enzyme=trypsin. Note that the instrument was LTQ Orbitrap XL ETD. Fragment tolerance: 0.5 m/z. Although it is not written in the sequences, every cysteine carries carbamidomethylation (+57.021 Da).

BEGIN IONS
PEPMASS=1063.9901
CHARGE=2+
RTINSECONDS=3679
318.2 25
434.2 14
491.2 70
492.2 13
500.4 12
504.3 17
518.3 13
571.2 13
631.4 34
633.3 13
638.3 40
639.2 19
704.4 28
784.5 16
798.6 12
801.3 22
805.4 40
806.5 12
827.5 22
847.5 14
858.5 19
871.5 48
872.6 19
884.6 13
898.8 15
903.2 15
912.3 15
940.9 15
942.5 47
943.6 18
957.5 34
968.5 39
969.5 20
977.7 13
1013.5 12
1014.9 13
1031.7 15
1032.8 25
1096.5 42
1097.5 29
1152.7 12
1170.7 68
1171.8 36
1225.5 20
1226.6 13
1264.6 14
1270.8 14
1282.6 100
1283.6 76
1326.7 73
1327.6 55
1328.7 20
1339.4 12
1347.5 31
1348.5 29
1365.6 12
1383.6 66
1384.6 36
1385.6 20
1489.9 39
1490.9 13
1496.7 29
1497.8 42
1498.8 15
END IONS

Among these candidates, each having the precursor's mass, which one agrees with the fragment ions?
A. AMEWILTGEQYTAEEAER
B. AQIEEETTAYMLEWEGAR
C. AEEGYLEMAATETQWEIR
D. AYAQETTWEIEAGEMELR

A, which is AMEWILTGEQYTAEEAER. The b and y ions that match come to 14 for A, 4 for B, 0 for C and 3 for D.

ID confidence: very high
Labelled peaks:
1282.6,y11
1283.6,y11 13C
1383.6,y12
1096.5,y9
805.4,y7
968.5,y8
1384.6,y12 13C
631.4,b5
1496.7,y13
1097.5,y9 13C
704.4,y6
827.5,b7-H2O
969.5,y8 13C
1225.5,y10
504.3,y4
1031.7,b9
1264.6,y11-H2O
518.3,b4
633.3,y5
1226.6,y10 13C
1013.5,b9-H2O
806.5,y7 13C
1365.6,y12-H2O